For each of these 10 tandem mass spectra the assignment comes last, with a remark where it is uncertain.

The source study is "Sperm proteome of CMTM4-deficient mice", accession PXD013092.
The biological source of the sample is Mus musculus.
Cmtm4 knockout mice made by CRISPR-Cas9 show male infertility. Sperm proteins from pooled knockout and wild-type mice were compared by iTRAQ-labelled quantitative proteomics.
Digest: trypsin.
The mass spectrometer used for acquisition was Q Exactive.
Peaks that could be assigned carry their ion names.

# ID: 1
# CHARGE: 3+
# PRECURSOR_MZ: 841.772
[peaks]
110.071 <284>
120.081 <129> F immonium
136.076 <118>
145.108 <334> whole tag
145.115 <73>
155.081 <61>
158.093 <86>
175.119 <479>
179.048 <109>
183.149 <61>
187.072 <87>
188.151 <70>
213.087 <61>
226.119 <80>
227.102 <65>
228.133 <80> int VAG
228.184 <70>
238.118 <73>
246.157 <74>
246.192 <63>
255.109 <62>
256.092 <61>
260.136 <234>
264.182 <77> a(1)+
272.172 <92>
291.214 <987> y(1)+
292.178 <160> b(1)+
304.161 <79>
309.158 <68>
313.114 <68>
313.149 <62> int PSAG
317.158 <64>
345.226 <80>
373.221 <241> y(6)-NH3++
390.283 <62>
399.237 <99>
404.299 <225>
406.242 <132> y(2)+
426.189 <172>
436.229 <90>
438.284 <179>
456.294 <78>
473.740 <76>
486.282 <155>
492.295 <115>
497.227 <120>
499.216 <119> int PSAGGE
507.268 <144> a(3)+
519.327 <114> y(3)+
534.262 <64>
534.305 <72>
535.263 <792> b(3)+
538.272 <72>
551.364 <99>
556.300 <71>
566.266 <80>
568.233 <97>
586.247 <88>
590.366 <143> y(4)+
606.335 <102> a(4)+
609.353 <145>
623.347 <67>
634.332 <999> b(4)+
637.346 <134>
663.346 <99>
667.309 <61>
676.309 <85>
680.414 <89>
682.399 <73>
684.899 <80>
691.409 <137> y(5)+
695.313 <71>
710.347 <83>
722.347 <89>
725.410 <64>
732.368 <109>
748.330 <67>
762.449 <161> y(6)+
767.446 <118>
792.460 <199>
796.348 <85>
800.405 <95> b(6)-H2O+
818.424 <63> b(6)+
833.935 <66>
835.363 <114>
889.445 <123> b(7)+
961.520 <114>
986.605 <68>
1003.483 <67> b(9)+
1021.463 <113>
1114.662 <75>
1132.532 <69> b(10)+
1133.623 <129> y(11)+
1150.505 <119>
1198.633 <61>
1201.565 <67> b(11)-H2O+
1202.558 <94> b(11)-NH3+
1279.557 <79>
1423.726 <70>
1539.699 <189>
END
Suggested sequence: [iTRAQ4plex]-FQDVPSAGGESVAGGGTVATALDK[iTRAQ4plex] at M+1
Estimated confidence: almost certain

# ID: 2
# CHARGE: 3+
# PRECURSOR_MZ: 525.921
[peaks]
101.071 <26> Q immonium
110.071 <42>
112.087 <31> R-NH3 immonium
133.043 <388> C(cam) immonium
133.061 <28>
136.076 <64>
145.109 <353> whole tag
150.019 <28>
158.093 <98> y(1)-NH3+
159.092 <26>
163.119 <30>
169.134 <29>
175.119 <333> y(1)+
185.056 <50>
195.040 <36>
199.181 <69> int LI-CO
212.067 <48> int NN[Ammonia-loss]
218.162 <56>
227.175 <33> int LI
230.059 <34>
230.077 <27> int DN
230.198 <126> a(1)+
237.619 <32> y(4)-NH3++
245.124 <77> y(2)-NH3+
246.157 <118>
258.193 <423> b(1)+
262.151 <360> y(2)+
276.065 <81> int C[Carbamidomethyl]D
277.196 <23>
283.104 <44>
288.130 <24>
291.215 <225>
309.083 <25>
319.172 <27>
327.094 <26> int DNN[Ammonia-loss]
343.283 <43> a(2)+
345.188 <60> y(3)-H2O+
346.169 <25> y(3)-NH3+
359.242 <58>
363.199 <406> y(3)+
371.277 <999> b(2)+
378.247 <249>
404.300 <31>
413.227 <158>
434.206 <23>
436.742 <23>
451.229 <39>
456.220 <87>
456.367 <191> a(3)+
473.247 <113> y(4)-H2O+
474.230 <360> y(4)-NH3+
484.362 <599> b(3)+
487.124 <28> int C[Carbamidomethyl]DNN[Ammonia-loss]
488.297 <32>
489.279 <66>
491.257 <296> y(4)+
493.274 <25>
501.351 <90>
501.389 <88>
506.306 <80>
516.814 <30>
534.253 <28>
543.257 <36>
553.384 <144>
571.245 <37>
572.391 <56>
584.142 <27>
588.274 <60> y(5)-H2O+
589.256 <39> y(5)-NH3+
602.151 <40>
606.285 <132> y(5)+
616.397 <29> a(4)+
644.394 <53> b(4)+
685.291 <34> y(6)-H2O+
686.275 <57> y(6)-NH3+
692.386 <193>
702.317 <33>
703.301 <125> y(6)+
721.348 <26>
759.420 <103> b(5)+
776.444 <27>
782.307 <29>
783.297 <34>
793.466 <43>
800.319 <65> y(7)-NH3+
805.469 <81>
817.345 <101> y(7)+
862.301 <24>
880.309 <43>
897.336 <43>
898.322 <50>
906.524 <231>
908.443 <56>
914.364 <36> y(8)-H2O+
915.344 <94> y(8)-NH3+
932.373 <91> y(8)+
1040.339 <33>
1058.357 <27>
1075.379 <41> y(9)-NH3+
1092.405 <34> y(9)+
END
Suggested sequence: [iTRAQ4plex]-ILIC[Carbamidomethyl]DNN[Ammonia-loss]DQTSR
Estimated confidence: more likely than not

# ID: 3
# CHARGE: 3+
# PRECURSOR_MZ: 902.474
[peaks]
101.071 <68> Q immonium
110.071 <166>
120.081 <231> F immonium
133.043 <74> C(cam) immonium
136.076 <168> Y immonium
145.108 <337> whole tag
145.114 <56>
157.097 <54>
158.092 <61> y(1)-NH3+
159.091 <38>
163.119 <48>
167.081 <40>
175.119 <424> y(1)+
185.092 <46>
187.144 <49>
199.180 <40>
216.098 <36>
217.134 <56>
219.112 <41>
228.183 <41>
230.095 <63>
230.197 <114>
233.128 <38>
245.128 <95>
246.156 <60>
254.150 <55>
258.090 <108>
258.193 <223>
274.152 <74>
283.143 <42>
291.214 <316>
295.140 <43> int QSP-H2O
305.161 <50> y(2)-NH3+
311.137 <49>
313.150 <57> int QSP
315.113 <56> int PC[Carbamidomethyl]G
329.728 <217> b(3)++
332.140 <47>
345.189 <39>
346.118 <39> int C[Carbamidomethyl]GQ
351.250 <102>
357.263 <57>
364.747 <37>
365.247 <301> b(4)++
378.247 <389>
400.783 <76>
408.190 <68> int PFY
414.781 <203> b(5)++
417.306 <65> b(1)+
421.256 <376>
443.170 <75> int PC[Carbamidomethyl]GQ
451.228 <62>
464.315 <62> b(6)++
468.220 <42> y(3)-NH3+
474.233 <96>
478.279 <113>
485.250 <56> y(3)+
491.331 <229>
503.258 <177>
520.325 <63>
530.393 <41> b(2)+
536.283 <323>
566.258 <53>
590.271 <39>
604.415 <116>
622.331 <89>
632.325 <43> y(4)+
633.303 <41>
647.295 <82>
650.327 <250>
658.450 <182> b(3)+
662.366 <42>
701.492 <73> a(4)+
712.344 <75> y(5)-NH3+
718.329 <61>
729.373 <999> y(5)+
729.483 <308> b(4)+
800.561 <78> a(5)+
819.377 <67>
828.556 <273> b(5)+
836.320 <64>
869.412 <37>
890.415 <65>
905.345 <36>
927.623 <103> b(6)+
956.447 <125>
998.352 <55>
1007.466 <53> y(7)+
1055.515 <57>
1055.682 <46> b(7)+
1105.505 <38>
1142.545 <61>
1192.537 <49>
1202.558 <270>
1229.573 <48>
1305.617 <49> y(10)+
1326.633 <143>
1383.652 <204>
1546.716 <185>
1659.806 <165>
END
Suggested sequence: [iTRAQ4plex]-K[iTRAQ4plex]LQAVVQSPC[Carbamidomethyl]GQLYDPFYFR at M+1
Estimated confidence: almost certain

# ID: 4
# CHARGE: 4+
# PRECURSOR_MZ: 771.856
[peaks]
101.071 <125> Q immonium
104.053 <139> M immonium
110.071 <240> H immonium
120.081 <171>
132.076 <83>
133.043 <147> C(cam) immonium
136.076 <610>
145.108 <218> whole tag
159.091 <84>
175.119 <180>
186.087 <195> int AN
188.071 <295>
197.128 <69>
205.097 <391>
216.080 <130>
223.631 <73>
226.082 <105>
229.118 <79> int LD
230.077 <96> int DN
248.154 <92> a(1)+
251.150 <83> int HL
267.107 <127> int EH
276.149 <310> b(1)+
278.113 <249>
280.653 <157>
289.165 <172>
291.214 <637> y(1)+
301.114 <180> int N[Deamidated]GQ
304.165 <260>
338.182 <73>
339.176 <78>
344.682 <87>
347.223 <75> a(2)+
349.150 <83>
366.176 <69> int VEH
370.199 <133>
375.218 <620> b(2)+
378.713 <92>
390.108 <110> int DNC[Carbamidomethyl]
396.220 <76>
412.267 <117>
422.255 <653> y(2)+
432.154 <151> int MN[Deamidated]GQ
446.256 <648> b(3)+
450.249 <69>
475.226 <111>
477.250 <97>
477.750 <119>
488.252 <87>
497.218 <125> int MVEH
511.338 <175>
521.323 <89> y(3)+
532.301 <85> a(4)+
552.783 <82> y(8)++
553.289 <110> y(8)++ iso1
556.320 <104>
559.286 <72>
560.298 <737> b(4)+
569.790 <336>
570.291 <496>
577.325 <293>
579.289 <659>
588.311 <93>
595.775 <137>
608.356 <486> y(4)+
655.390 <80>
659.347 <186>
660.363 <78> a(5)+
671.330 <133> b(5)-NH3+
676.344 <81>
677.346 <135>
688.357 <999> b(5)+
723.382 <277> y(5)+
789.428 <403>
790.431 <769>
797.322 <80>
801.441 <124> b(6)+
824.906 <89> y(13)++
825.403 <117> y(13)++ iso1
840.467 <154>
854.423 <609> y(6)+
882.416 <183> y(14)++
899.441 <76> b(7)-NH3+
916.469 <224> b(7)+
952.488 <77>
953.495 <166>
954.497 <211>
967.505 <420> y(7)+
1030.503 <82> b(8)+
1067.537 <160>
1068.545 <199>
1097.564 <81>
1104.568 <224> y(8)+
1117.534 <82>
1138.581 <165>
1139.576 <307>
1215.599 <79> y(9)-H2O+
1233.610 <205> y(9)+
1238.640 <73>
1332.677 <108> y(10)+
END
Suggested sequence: [iTRAQ4plex]-MVANQLDNC[Carbamidomethyl]MN[Deamidated]GQMVEHLMDSVMK[iTRAQ4plex]
Estimated confidence: highly likely

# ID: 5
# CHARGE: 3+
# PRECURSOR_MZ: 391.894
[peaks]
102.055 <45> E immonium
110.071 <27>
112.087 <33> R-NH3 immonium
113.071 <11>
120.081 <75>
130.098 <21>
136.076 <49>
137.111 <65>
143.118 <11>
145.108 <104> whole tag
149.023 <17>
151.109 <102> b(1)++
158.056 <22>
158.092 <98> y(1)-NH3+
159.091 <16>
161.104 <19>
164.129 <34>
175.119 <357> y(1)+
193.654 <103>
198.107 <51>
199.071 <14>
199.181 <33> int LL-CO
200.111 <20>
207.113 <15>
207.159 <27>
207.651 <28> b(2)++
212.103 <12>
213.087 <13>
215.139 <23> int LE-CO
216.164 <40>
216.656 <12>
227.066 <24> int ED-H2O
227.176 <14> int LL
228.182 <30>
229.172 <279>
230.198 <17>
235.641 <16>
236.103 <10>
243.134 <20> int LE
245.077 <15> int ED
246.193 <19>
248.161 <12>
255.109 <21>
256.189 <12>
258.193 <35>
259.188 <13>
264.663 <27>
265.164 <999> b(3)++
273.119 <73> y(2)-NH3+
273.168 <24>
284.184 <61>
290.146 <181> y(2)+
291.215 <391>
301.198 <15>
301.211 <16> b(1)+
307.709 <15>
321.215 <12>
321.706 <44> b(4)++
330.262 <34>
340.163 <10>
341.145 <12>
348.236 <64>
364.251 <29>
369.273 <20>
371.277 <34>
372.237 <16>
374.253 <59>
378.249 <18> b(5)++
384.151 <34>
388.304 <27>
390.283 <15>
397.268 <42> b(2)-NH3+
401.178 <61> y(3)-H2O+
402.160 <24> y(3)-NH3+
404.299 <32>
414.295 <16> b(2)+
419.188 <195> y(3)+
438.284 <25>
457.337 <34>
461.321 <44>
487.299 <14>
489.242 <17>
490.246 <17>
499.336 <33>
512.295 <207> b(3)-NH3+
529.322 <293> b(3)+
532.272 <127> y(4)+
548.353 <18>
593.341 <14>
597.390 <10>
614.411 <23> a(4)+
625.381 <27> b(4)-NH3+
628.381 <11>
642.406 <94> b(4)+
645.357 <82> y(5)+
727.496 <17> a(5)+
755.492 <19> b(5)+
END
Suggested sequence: [iTRAQ4plex]-RLDLLEDR
Estimated confidence: almost certain

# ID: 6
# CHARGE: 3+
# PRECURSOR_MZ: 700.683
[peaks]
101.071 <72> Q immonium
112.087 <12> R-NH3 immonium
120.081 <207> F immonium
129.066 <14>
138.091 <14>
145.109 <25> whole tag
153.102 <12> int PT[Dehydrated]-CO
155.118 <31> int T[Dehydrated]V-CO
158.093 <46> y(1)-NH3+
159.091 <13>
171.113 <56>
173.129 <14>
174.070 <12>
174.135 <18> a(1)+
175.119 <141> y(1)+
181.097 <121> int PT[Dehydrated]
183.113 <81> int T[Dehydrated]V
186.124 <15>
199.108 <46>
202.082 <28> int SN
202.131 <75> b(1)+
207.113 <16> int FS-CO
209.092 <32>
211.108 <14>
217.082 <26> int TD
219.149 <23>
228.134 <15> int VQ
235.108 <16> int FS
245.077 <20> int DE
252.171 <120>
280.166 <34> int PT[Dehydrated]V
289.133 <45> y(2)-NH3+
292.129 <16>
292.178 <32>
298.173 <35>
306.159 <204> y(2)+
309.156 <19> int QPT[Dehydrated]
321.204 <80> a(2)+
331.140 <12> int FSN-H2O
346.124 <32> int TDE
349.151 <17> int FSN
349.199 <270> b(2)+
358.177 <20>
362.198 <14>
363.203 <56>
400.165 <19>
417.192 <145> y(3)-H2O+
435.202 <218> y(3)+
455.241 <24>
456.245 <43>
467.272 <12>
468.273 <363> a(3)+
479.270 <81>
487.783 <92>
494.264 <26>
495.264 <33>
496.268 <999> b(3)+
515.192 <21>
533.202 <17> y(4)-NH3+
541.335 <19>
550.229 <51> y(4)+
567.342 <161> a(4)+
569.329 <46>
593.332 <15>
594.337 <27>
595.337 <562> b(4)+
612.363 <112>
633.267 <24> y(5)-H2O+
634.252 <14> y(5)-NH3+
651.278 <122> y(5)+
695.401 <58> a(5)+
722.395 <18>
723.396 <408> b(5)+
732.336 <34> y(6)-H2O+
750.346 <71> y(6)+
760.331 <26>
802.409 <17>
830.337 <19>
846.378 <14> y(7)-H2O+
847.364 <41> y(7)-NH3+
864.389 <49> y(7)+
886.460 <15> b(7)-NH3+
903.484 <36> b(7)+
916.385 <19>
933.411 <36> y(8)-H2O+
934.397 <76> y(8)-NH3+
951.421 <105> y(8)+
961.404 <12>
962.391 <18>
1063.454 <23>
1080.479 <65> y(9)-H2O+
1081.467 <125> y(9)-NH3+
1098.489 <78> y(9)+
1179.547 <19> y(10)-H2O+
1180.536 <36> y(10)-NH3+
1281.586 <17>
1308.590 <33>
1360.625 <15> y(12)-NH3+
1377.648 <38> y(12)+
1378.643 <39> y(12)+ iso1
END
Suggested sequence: [iTRAQ4plex]-GFFVQPT[Dehydrated]VFSNVTDEMR
Estimated confidence: highly likely

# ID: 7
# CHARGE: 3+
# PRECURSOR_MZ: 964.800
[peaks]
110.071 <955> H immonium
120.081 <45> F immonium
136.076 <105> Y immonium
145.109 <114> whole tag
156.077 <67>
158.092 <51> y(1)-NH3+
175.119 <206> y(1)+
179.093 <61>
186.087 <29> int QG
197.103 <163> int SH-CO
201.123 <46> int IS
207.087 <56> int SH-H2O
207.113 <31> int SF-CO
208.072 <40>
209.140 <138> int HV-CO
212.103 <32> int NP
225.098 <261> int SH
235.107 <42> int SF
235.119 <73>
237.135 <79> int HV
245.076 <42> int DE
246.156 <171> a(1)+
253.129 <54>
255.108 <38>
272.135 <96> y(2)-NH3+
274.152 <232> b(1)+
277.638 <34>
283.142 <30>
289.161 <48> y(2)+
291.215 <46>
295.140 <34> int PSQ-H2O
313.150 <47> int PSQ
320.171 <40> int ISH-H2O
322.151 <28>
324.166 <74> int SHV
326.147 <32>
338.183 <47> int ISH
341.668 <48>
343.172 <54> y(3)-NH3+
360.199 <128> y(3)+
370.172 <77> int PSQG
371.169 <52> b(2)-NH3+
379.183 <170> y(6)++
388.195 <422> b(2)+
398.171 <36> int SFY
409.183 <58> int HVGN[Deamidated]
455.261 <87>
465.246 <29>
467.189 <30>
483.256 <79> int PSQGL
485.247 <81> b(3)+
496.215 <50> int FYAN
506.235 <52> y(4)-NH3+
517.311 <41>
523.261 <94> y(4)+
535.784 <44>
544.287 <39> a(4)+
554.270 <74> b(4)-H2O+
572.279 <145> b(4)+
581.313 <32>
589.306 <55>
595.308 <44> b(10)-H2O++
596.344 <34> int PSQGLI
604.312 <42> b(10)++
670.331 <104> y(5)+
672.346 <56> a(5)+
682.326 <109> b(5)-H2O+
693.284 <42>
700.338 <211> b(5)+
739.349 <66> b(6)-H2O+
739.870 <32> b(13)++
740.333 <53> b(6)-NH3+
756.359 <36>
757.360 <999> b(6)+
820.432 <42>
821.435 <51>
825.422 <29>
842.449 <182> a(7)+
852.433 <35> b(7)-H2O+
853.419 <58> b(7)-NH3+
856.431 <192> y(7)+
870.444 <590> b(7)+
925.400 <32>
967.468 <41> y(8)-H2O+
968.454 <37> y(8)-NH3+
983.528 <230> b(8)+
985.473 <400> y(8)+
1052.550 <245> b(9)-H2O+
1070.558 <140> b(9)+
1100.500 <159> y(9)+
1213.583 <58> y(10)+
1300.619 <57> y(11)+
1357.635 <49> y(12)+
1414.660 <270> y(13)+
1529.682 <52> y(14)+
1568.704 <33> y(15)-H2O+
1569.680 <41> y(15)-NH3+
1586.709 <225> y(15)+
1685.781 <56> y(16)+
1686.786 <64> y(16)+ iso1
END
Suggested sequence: [iTRAQ4plex]-ENPSQGLISHVGN[Deamidated]GGSIDEVSFYANR
Estimated confidence: almost certain

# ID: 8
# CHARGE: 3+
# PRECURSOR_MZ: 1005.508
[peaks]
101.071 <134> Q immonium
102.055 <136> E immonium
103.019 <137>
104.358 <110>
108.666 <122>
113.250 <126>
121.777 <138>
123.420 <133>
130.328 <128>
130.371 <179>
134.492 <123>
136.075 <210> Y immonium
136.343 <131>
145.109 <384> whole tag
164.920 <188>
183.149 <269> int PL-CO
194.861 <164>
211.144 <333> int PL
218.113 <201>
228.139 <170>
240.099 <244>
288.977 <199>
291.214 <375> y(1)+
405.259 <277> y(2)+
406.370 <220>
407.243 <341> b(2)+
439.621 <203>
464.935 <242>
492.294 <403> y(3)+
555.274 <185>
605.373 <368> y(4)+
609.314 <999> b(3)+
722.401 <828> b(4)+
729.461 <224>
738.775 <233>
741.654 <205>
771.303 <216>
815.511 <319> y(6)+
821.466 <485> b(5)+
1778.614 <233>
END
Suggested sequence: [iTRAQ4plex]-YVW[Oxidation]LVYEQEQPLSC[Carbamidomethyl]DEPILSNK[iTRAQ4plex]
Estimated confidence: about even

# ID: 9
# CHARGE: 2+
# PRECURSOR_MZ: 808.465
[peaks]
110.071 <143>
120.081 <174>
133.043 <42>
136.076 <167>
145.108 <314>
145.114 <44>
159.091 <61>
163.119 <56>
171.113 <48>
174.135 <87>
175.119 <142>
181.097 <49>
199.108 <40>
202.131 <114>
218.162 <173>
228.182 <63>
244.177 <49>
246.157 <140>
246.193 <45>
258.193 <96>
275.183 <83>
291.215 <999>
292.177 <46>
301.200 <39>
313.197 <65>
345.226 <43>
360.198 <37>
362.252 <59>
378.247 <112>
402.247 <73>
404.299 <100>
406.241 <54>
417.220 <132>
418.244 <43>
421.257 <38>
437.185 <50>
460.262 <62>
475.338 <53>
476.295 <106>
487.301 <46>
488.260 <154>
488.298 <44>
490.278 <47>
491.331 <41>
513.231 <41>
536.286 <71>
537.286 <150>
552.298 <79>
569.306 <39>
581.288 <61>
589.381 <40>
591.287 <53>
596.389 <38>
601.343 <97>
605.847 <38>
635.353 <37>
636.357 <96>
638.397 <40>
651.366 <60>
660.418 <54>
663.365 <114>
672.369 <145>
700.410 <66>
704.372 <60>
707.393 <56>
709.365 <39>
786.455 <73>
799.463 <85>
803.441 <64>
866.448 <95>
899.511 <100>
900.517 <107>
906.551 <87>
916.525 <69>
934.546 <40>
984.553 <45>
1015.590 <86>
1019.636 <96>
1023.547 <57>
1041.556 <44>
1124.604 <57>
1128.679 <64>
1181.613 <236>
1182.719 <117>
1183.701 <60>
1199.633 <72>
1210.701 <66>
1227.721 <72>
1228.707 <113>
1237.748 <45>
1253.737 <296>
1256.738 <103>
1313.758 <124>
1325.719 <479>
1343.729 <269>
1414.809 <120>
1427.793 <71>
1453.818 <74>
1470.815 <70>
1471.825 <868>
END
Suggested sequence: no reliable match

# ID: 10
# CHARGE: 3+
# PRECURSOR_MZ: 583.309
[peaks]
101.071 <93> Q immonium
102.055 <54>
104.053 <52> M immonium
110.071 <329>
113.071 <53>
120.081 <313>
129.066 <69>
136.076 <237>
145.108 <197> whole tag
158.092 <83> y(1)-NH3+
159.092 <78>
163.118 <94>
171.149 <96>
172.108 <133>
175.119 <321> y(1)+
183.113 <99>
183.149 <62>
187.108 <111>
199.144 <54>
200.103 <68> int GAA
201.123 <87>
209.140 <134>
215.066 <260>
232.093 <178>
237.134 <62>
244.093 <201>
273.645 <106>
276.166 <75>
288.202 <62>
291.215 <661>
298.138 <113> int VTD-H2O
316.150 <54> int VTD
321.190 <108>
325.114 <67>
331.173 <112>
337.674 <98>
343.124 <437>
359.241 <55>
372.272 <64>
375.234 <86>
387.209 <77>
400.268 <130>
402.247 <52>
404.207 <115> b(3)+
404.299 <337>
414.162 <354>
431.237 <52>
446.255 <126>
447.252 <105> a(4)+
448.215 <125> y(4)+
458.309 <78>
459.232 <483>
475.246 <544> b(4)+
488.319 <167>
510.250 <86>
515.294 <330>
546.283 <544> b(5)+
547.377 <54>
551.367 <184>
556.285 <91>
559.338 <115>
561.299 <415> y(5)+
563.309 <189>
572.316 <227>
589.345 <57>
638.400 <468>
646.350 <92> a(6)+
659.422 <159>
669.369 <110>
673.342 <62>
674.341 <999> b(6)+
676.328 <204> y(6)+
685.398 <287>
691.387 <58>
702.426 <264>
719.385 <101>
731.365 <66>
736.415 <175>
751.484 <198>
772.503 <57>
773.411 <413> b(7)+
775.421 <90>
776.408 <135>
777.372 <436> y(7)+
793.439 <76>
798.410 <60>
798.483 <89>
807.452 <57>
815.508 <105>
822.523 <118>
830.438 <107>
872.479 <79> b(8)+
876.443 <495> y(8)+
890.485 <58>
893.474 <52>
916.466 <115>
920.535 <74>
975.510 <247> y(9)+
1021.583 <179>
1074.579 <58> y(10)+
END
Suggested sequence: [iTRAQ4plex]-AMGAAQVVVTDLSAS[Formyl]R
Estimated confidence: about even
Lower-ranked matches: [iTRAQ4plex]-AMGAAQVVVTDLS[Formyl]ASR (about even)
Localization is not certain.